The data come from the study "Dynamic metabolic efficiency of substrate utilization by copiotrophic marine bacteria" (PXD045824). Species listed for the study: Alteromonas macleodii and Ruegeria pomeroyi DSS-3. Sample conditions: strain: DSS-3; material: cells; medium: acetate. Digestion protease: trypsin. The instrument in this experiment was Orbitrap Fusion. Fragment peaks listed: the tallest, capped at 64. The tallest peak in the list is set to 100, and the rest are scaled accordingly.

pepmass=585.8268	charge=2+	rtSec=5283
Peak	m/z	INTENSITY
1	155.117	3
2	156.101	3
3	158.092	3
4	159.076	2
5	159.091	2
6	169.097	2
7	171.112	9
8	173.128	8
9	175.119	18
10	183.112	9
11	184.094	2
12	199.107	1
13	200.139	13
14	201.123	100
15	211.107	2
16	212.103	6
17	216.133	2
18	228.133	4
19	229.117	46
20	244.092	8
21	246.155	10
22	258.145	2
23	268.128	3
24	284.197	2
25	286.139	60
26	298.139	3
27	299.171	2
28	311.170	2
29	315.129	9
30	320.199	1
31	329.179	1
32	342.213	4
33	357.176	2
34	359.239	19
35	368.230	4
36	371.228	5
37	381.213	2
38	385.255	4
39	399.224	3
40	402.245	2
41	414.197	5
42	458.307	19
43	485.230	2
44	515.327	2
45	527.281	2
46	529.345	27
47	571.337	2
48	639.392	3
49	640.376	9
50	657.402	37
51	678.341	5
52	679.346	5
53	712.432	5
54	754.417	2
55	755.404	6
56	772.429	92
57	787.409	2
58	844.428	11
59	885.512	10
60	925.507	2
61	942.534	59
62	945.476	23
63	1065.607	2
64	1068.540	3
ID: DLGIDQAVLAR
Estimated probability: 0.99
Elemental formula: C50H87N15O17 | Error: -1.2 ppm | Share of listed intensity explained: 80% | Bond coverage: 9 of 10 | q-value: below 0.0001 | Order not shown by the fragments: D1-L2
Fragment ions: y1 at 175.119; y2 at 246.155; y3 at 359.239; y4 at 458.307; y5 at 529.345; y6 at 657.402; y7 at 772.429; y8 at 885.512; y9 at 942.534; b2 at 229.117; b3 at 286.139; b4 at 399.224; y1-NH3 at 158.092; y3-NH3 at 342.213; y6-NH3 at 640.376; y7-H2O at 754.417; y7-NH3 at 755.404; b2-H2O at 211.107; b3-H2O at 268.128; b4-H2O at 381.213; a2 at 201.123; a3 at 258.145; a4 at 371.228; int. LG at 171.112; int. DQ at 244.092; int. LGI at 284.197; int. QAV at 299.171; int. DQA at 315.129; int. IDQ at 357.176; int. GIDQ at 414.197